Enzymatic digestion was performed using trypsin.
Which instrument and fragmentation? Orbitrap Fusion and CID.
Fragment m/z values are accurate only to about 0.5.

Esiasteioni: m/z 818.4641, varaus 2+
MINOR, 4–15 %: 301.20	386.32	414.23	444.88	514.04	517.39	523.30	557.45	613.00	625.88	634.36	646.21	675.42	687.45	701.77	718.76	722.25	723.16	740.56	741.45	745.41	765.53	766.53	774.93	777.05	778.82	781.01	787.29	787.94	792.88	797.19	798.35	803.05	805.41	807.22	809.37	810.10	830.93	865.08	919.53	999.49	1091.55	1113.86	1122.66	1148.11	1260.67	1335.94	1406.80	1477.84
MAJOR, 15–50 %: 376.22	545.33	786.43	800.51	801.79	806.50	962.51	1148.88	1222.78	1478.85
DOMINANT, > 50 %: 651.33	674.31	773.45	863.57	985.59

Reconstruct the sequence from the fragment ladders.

The precursor ion (m/z 818.4641, charge 2+) has a neutral mass of 1634.914 Da.

The y series is read from the C-terminus and starts from water plus a proton (19.018):
y1 376.22: +357.20 = K(+229.16)
y2 523.30: +147.08 = F
y3 651.33: +128.03 = Q
y5 863.57: +212.24 = a gap consistent with D + P, or L/I + V
y6 962.51: +98.94 = V
y7 1091.55: +129.04 = E
y8 1222.78: +131.23 = M
The gap from the last y ion to the whole peptide (MH+) is 413.14, which corresponds to a gap consistent with A + L/I, or P + S, after taking off the terminal +229.16

From the N-terminus, the b series, with one proton (1.007) as its origin:
b1 301.20: +300.19 = A with the terminal +229.16
b2 414.23: +113.03 = L/I
b3 545.33: +131.10 = M
b4 674.31: +128.98 = E
b5 773.45: +99.14 = V
b7 985.59: +212.14 = a gap consistent with D + P, or L/I + V
b9 1260.67: +275.08 = a gap consistent with C(+57.02) + D, or F + Q, or M(+15.99) + Q
Subtracting water and the last b ion from MH+: 357.24 = K(+229.16)

These singly charged ions give only part of the sequence: [TMT6plex]-ALMEV[212.14 Da]QFK[TMT6plex]. L stands for leucine or isoleucine, which have the same mass.

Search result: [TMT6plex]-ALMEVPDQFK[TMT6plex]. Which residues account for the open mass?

212.14 = PD (calculated 212.080)
The whole peptide comes to 1634.911 Da, against 1634.914 measured.

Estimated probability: 99%
Fragment ions: 301.20: b1 | 376.22: y1 | 386.32: a2 | 414.23: b2 | 517.39: a3 | 523.30: y2 | 545.33: b3 | 634.36: y3-NH3 | 651.33: y3 | 674.31: b4 | 675.42: b4 13C | 745.41: a5 | 773.45: b5 | 809.37: precursor-H2O++ | 863.57: y5 | 962.51: y6 | 985.59: b7 | 1091.55: y7 | 1222.78: y8 | 1260.67: b9